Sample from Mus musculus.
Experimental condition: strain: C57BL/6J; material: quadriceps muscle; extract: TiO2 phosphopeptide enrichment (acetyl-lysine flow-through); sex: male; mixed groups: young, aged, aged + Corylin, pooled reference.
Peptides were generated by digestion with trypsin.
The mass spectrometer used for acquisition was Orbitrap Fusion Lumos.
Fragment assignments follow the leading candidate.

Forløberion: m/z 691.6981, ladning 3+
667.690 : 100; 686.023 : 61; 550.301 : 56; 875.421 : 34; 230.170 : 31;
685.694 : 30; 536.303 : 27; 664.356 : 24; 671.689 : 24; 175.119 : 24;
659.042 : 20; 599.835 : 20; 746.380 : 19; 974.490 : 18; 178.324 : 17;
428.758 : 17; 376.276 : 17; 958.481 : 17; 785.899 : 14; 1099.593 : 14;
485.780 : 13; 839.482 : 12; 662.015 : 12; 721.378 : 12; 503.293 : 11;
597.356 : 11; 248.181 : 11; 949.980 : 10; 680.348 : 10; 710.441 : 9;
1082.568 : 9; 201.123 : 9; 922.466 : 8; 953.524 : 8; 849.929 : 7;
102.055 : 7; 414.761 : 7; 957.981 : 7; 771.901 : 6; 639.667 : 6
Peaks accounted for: y1 +R = 175.119 | y3 +QK[Lactyl] = 503.293 | y5 +NE = 746.380 | y6 +E = 875.421 | y7 +V = 974.490 | b5^2+ = 428.758 | b6^2+ +N = 485.780 | b7 +E = 1099.593 | b7^2+ = 550.301 | b8^2+ +V = 599.835 | b9^2+ +E = 664.356 | b10^2+ +N = 721.378 | b11^2+ +E = 785.899 | b12^2+ +Q = 849.929 | b13^2+ +K[Lactyl] = 949.980 | b3-17 = 597.356 | b4-17 = 710.441 | b5-17 = 839.482 | b6-17 = 953.524 | b7-17 = 1082.568 | precursor-18^3+ = 685.694 | precursor-17^3+ = 686.023 | immonium E = 102.055 | tag ion = 230.170
Top hit: [TMT6plex]-VRELENEVENEQK[Lactyl]R - moderate, 75%
Observed mass: 2072.072 Da